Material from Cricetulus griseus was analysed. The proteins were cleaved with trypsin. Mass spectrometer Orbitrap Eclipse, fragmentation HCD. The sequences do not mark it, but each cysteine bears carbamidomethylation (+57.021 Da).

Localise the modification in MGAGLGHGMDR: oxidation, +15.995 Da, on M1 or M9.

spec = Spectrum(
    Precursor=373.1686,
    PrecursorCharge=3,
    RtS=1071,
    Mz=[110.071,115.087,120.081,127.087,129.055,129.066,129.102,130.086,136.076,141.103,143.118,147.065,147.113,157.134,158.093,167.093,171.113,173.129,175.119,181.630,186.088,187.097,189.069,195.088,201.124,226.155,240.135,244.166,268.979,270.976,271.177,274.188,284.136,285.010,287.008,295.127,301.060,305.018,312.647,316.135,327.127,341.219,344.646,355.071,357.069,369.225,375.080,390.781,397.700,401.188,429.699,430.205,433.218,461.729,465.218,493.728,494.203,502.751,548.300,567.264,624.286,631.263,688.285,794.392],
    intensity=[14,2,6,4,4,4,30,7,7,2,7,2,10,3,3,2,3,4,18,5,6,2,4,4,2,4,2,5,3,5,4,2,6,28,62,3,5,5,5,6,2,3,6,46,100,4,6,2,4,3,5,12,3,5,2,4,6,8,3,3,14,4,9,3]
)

It sits on M9: MGAGLGHGM[+15.9949]DR. Putting the modification on M9 matches y5(2+) at 316.135, y6(2+) at 344.646 and y6 at 688.285; putting it on M1 does not.

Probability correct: 99%
What each peak is: 110.07 Imm-H | 158.09 y1-17 | 175.12 y1 | 186.09 int(GAG) | 189.07 b2 | 284.14 y5-64(2+) | 312.65 b7(2+) | 316.14 y5(2+) | 344.65 y6(2+) | 397.70 y8-64(2+) | 401.19 y7(2+) | 429.70 y8(2+) | 430.21 y4-64 | 433.22 y9-64(2+) | 461.73 y10-64(2+) | 465.22 y9(2+) | 493.73 y10(2+) | 494.20 y4 | 567.26 y5-64 | 624.29 y6-64 | 631.26 y5 | 688.29 y6 | 794.39 y8-64